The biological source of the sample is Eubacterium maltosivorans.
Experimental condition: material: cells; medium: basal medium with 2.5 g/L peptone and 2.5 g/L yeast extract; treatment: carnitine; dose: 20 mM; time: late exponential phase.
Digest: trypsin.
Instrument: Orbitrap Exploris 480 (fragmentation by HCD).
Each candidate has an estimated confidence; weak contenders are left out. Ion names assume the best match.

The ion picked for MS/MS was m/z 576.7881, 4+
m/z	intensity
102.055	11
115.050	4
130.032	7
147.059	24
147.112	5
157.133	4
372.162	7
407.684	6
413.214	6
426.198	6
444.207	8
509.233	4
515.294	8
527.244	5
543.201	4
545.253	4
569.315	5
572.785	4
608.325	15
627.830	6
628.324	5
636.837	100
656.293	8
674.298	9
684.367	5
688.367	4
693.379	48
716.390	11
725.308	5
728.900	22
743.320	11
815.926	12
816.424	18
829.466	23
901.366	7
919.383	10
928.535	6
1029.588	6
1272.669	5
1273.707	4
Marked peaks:
y1 147.112
y3 413.214
y4 569.315
y5 716.390
y6 829.466
y7 928.535
y8 1029.588
y8^2+ 515.294
y10^2+ 608.325
y11 1272.669
y11^2+ 636.837
y12^2+ 693.379
y13^2+ 728.900
y14^2+ 815.926
b5 444.207
b6 545.253
b7 674.298
b9 919.383
y11-H2O^2+ 627.830
y11-NH3^2+ 628.324
b5-H2O 426.198
b6-H2O 527.244
b7-H2O 656.293
b9-H2O 901.366
GG internal 115.050
immonium E 102.055
y14^2+ M+1 816.424
Candidates:
#1 IGTGDTEC(pam)ALGGETVLFRHEK [high]
Mods: propionamide on C8; Molecular formula: C98H158N28O34S; Mass error: +0.7 ppm; Protein's organism: Eubacterium maltosivorans; Observed mass: 2303.123 Da; Order taken from the database: I1-D5, G12-E13, H19-E20